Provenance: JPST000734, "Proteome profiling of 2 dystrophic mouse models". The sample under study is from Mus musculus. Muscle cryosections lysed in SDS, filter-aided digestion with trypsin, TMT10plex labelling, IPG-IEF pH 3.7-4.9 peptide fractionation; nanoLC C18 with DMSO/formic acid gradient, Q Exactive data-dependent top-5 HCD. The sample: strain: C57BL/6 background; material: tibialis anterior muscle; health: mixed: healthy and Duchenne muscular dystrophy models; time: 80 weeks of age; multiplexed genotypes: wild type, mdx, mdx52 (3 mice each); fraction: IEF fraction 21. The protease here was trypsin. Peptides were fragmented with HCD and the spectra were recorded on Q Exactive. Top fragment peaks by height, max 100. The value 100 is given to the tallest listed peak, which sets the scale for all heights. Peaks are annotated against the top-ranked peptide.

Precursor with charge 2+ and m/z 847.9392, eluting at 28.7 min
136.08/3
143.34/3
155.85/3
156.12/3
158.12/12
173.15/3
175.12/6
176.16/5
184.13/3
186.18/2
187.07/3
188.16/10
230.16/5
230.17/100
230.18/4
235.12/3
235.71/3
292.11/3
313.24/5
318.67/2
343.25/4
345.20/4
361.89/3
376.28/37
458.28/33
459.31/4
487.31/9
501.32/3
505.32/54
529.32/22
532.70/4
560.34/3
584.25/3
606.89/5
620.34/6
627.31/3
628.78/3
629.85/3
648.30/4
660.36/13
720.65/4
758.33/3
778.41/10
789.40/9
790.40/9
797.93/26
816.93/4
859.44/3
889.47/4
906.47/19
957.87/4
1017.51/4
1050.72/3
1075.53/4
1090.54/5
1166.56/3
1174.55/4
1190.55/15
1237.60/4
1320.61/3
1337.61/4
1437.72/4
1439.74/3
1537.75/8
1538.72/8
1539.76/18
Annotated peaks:
y1 +K[+229.1629]	376.28
y2 +E	505.32
y3 +D	620.34
y5 +GT	778.41
y7 +GA	906.47
y9 +ME	1166.56
y10 +A	1237.60
b1 +[+229.1629]-K[+100.0160]	458.28
b2 +A	529.32
b3 +M	660.36
b4 +E	789.40
b8	1075.53
b9 +D	1190.55
y2-H2O	487.31
y8-H2O	1017.51
a2	501.32
internal EG	187.07
intact tag	230.17
b4 13C	790.40
Suggested sequence: [+229.1629]-K[+100.0160]AMEGAGTDEK[+229.1629]
Certainty: strong, 90%
Elemental formula: C65[13C]8H121N15[15N]2O26S
Calculated mass: 1693.8598 Da
Precursor mass error: +2.4 ppm
Intensity explained: 61%
Neutral mass: 1693.864 Da
Order taken from the database: G5-A6, G7-T8